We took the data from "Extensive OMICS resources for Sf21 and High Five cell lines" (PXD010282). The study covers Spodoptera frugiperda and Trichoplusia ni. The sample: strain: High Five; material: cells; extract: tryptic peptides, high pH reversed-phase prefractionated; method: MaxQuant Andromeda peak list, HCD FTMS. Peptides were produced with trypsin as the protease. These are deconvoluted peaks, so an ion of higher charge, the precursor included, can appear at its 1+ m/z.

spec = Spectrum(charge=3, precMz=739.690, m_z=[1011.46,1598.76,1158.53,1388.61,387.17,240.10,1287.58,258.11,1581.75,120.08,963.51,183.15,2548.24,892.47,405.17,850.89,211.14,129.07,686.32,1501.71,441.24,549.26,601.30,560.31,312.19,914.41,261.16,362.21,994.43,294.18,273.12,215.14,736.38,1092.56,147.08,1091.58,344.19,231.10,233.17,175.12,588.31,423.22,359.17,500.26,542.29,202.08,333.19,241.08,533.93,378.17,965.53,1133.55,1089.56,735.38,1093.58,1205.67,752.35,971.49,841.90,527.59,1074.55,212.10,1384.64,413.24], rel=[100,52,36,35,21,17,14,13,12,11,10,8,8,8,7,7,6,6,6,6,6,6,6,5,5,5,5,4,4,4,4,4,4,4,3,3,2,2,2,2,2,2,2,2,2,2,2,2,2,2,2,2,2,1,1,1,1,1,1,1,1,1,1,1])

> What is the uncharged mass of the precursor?
The calculation (m/z − 1.00728) × 3 returns 2216.048 Da.

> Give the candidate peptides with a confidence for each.
  EQFLTPLTEFPNNHSEASR [99%]

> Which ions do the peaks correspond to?
120.08,immonium F
175.12,y(1)
183.15,internal-PL-CO
211.14,internal-PL
212.10,internal-PN
215.14,internal-LT
231.10,internal-TE
233.17,internal-FL-CO
240.10,b(2)-H2O
241.08,b(2)-NH3
258.11,b(2)
261.16,internal-FL
294.18,internal-LTP-H2O
312.19,internal-LTP
333.19,y(3)
344.19,internal-FLT-H2O
359.17,internal-FPN
362.21,internal-FLT
378.17,internal-TEF
387.17,b(3)-H2O
405.17,b(3)
413.24,internal-TPLT
441.24,internal-PLTE
500.26,b(4)-H2O
549.26,y(5)
588.31,internal-PLTEF
601.30,b(5)-H2O
686.32,y(6)
841.90,y(15)-NH3²⁺
914.41,y(8)
971.49,y(17)-H2O²⁺
994.43,y(9)-NH3
1011.46,y(9)
1158.53,y(10)
1287.58,y(11)
1388.61,y(12)
1501.71,y(13)
1581.75,y(14)-NH3
1598.76,y(14)

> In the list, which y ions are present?
y1, y3, y5, y6, y8, y9, y10, y11, y12, y13 and y14.

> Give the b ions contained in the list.
b2 and b3.

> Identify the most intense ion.
For m/z 1011.46, the assignment is y(9): the last 9 residues (PNNHSEASR), charge 1+.

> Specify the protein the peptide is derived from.
non-specific serine/threonine protein kinase (LOC113498184, A0A7E5VZY4, Trichoplusia ni), residues 1420 to 1438.